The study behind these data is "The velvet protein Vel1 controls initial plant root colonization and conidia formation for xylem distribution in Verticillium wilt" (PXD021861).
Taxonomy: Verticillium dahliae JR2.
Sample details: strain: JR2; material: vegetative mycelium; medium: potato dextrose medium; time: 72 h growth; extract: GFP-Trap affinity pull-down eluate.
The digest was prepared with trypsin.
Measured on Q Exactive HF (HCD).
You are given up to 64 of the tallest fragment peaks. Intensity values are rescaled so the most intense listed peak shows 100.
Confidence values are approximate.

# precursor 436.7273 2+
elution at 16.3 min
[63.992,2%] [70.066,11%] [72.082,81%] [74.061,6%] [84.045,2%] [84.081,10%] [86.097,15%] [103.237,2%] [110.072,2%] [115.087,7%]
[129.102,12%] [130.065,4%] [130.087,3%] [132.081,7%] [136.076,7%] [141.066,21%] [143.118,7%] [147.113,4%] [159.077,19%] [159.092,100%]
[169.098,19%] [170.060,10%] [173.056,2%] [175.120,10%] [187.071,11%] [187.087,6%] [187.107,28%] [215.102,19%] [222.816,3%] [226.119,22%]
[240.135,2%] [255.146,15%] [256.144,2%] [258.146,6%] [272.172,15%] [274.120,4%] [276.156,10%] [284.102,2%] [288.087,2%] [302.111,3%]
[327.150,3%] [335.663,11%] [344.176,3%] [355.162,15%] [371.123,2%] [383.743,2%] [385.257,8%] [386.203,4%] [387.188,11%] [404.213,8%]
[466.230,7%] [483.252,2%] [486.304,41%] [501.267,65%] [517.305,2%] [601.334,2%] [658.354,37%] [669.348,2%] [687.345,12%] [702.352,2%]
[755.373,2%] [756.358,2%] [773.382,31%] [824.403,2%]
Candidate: VDGDTLPR, confident
Mods: none; Matched intensity: 42%; Bond coverage: 7 of 7; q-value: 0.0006; From protein: N-acetyltransferase domain-containing protein (BJF96_g5556, A0A2J8F955); Species: Verticillium dahliae; Residues the ladder does not order: none
What each peak is:
| m/z | ion |
|---|---|
| 70.07 | imm P |
| 72.08 | imm V |
| 74.06 | imm T |
| 86.10 | imm L/I |
| 173.06 | DG internal |
| 175.12 | y1+ |
| 187.11 | a2+ |
| 215.10 | b2+ |
| 255.15 | y2-NH3+ |
| 272.17 | y2+ |
| 385.26 | y3+ |
| 387.19 | GDTL internal |
| 486.30 | y4+ |
| 601.33 | y5+ |
| 658.35 | y6+ |
| 755.37 | y7-H2O+ |
| 756.36 | y7-NH3+ |
| 773.38 | y7+ |